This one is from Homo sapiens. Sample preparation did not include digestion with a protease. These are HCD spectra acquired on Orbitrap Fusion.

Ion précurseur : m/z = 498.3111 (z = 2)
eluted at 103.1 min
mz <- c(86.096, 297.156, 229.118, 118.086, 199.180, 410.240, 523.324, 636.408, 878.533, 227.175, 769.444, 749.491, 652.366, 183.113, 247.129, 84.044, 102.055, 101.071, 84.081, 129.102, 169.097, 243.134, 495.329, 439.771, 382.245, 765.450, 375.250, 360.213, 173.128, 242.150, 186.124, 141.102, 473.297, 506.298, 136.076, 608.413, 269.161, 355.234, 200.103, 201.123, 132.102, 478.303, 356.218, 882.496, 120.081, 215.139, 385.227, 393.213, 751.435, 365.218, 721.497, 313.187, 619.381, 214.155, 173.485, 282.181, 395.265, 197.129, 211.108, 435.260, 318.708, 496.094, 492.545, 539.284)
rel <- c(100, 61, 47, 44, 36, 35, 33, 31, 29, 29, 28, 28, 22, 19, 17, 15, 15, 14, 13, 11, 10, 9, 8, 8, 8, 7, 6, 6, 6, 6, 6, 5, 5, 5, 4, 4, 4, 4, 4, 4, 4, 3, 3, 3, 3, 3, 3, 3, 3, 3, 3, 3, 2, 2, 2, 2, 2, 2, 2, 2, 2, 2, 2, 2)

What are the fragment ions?
118.09 -> y1, 247.13 -> y2, 360.21 -> y3, 473.30 -> y4, 769.44 -> y7, 227.18 -> b2, 395.27 -> b4, 523.32 -> b5, 636.41 -> b6, 749.49 -> b7, 878.53 -> b8, 229.12 -> y2-H2O, 751.44 -> y7-H2O, 506.30 -> b5-NH3, 619.38 -> b6-NH3, 199.18 -> a2, 495.33 -> a5, 608.41 -> a6, 721.50 -> a7, 141.10 -> int PA-CO, 169.10 -> int PA, 200.10 -> int AQ, 214.16 -> int QL-CO, 215.14 -> int LE-CO, 242.15 -> int QL, 243.13 -> int LE, 282.18 -> int LPA, 297.16 -> int PAQ, 313.19 -> int AQL, 355.23 -> int QLL, 356.22 -> int LLE, 410.24 -> int LPAQ, 652.37 -> int PAQLLE, 84.04 -> imm. E-H2O, 86.10 -> imm. L/I, 101.07 -> imm. Q, 102.06 -> imm. E

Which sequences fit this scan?
#1 ILPAQLLEV [secure, 99%]

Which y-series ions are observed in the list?
y1, y2, y3, y4 and y7.

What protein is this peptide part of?
Myotubularin-related protein 13 (SBF2, Q86WG5), residues 257 to 265; number of other genes with the same peptide: 1.

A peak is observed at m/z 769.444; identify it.
At m/z 769.444 the ion is y7, which denotes the last 7 residues (PAQLLEV), charge 1+.

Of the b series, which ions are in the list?
b2, b4, b5, b6, b7 and b8.